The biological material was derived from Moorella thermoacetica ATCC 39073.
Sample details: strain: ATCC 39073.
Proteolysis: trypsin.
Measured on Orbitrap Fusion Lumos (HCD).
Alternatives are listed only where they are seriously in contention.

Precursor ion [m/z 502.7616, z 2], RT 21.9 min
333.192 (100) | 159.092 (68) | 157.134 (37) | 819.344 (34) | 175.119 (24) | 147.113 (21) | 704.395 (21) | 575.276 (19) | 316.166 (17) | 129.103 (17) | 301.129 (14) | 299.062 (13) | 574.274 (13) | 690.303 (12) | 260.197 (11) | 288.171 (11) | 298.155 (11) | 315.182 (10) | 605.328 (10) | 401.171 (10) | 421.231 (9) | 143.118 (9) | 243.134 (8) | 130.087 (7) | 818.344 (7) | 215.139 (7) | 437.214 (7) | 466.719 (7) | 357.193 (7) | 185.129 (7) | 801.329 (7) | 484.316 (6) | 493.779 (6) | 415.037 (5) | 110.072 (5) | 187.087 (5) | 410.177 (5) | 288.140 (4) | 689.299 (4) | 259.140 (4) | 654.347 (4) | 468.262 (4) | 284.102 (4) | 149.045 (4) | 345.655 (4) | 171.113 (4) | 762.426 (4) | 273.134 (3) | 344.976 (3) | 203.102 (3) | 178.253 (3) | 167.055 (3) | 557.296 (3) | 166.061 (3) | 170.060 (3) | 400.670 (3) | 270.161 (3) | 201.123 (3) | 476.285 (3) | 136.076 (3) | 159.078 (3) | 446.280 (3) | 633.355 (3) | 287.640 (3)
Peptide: YHVELSTR (high, 90%)
Modified residues: none
Formula: C44H69N13O14
Calculated monoisotopic mass: 1003.5087 Da
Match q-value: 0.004
Order not fixed by the main ion series: L5-T7
Explained peaks:
333.192 (100) <n/a> | 159.092 (68) <n/a> | 157.134 (37) <n/a> | 819.344 (34) <n/a> | 175.119 (24) <y1> | 147.113 (21) <n/a> | 704.395 (21) <y6> | 575.276 (19) <n/a> | 316.166 (17) <n/a> | 129.103 (17) <n/a> | 301.129 (14) <b2> | 299.062 (13) <n/a> | 574.274 (13) <n/a> | 690.303 (12) <n/a> | 260.197 (11) <n/a> | 288.171 (11) <n/a> | 298.155 (11) <n/a> | 315.182 (10) <n/a> | 605.328 (10) <y5> | 401.171 (10) <n/a> | 421.231 (9) <y7++> | 143.118 (9) <n/a> | 243.134 (8) <n/a> | 130.087 (7) <n/a> | 818.344 (7) <n/a> | 215.139 (7) <n/a> | 437.214 (7) <n/a> | 466.719 (7) <n/a> | 357.193 (7) <n/a> | 185.129 (7) <n/a> | 801.329 (7) <n/a> | 484.316 (6) <n/a> | 493.779 (6) <n/a> | 415.037 (5) <n/a> | 110.072 (5) <immonium H> | 187.087 (5) <n/a> | 410.177 (5) <n/a> | 288.140 (4) <n/a> | 689.299 (4) <n/a> | 259.140 (4) <y2-NH3> | 654.347 (4) <n/a> | 468.262 (4) <n/a> | 284.102 (4) <n/a> | 149.045 (4) <n/a> | 345.655 (4) <n/a> | 171.113 (4) <n/a> | 762.426 (4) <n/a> | 273.134 (3) <a2> | 344.976 (3) <n/a> | 203.102 (3) <n/a> | 178.253 (3) <n/a> | 167.055 (3) <n/a> | 557.296 (3) <n/a> | 166.061 (3) <n/a> | 170.060 (3) <n/a> | 400.670 (3) <n/a> | 270.161 (3) <n/a> | 201.123 (3) <n/a> | 476.285 (3) <y4> | 136.076 (3) <immonium Y> | 159.078 (3) <n/a> | 446.280 (3) <n/a> | 633.355 (3) <n/a> | 287.640 (3) <n/a>